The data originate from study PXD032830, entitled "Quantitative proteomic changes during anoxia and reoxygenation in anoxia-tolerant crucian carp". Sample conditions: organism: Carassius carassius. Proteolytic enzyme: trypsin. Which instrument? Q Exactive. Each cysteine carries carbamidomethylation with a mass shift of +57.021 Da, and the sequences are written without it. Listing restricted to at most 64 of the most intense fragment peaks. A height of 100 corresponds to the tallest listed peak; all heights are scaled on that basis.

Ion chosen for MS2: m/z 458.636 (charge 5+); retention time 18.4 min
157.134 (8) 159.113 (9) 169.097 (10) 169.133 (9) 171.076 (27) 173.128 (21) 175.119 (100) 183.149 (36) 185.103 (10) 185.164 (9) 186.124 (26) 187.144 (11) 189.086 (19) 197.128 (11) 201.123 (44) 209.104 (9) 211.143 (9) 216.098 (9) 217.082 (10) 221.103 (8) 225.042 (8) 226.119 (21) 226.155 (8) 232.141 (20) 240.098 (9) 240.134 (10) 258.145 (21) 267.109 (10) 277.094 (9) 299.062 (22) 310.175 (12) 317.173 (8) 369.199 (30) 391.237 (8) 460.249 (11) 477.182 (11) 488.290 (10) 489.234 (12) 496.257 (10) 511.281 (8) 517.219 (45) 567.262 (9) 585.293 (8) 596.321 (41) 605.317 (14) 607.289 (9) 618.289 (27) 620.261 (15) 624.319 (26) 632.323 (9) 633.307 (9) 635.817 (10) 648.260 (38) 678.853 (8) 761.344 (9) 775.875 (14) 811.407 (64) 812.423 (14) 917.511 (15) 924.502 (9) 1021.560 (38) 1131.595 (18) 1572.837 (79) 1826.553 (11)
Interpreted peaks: y1 175.119 | y6 596.321 | y10 1021.560 | y3 369.199 | VTG internal 258.145 | y2 232.141 | a2 189.086 | VTG-18 internal 240.134 | b2 217.082 | y3(2+) 185.103 | y9 924.502 | y10(2+) 511.281
Match: TDINAHACVTGKPISQGGIHGR
Confidence: highly likely
Modifications: only the fixed ones
Intensity explained: 26%
Cleavages seen: 7 of 21
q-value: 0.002
Observed mass: 2288.144 Da
Specificity: one end was not made by the enzyme
Residues whose order the peaks leave open: T1-D2, I3-K12, I14-Q16, G17-I19